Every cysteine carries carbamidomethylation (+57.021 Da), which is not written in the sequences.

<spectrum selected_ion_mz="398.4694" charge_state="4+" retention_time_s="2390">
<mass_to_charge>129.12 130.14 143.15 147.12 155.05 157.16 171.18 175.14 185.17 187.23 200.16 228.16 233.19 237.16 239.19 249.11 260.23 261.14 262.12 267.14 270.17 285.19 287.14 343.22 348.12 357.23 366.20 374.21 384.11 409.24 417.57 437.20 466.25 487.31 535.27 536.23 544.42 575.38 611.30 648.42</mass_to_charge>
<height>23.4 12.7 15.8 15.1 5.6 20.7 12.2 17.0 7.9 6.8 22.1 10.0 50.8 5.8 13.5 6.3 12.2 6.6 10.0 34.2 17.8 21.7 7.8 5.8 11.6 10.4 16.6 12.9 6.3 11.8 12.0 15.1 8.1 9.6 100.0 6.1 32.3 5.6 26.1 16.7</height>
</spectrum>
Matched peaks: 147.12 = y1; 260.23 = y2; 374.21 = y3; 487.31 = y4; 544.42 = y5; 267.14 = b2; 366.20 = b3; 437.20 = b4; 129.12 = y1-H2O; 357.23 = y3-NH3; 249.11 = b2-H2O; 348.12 = b3-H2O; 239.19 = a2
First choice: HEVAKPGDNVGLNIK [0.99]
Modifications: none; Chemical formula: C69H115N21O22; Precursor mass error: -2.5 ppm; Explained intensity: 32%; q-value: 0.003; Source protein: Tr-type G domain-containing protein (AB1Y20_019518, A0AB34JRC3); Protein's organism: Prymnesium parvum; Measured neutral mass: 1589.848 Da; Residues whose order the peaks leave open: H1-E2, K5-V10

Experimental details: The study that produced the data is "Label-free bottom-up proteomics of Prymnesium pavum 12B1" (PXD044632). Sample source (organism): Prymnesium parvum. Conditions of this sample: strain: 12B1; material: lyophilized cell pellet; extract: tryptic peptides (urea/SDS lysate). The proteins had been digested by trypsin. Peptides were fragmented with HCD and the spectra were recorded on Orbitrap Fusion. Fragments were measured at unit resolution, so match them within 0.5 m/z.